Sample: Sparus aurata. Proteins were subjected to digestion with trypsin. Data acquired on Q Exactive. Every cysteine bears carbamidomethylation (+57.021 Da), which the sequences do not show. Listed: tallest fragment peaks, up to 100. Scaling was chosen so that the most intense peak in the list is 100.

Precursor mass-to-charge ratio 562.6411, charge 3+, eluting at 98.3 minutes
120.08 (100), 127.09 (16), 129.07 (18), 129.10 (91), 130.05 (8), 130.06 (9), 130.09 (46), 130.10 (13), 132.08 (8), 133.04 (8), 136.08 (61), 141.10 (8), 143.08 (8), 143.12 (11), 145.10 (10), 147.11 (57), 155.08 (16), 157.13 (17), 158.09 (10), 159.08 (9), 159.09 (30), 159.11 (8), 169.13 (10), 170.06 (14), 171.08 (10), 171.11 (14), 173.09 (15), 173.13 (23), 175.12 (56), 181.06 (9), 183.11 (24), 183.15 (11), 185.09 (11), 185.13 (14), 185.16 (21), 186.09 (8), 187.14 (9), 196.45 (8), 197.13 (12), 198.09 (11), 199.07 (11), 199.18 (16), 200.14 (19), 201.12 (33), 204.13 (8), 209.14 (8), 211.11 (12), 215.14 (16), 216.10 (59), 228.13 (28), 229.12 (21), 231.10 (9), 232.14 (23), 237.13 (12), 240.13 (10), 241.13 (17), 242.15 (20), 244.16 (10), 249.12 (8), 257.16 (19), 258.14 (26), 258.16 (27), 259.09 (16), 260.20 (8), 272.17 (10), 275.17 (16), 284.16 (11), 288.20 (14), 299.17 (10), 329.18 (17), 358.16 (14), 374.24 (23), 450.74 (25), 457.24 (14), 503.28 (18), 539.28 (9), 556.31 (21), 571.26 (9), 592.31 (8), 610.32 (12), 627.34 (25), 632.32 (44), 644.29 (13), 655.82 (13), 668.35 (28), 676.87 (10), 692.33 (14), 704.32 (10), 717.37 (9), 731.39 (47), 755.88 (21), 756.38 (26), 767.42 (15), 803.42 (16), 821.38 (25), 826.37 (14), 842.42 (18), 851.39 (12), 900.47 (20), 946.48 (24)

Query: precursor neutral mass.
Using (m/z − 1.00728) × 3, the mass is 1684.901 Da.

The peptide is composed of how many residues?
The peptide is 15 residues long.

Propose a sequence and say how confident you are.
TNIQVALSQVEEVQK, probability 99%

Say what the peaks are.
129.10 y1-H2O
216.10 b2
147.11 y1
731.39 y6
130.09 y1-NH3
632.32 y5
258.14 y2-NH3
627.34 b6
946.48 y8
374.24 y3
556.31 b5
257.16 y2-H2O
503.28 y4
842.42 y7-NH3
329.18 b3
275.17 y2
358.16 int. VEE
457.24 b4
610.32 b6-NH3
198.09 b2-H2O
199.07 b2-NH3
299.17 int. QVA
539.28 b5-NH3

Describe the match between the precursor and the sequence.
Against the calculated m/z of 562.6405, the error is +1.1 ppm.

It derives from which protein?
Direct IAP-binding protein with low pI (LOC115566482, A0A671YJA3), residues 187 to 201.